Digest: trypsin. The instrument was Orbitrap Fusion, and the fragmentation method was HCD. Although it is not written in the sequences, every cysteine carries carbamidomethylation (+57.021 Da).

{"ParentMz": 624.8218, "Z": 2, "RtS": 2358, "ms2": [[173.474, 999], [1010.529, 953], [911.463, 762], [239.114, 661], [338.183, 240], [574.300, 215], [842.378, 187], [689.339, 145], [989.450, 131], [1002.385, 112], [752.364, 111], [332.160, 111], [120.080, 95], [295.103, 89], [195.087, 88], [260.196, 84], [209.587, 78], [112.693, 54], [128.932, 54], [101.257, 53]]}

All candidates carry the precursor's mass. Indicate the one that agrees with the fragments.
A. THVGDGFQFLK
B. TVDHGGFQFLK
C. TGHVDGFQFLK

The peptide is THVGDGFQFLK (A). Totals of matched b and y ions: 8 for A, 4 for B and 4 for C.

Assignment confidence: almost certain, 99%
Identified fragments:
120.080 → imm(F)
239.114 → b2
260.196 → y2
338.183 → b3
574.300 → y10^2+
842.378 → b8
911.463 → y8
989.450 → b9
1010.529 → y9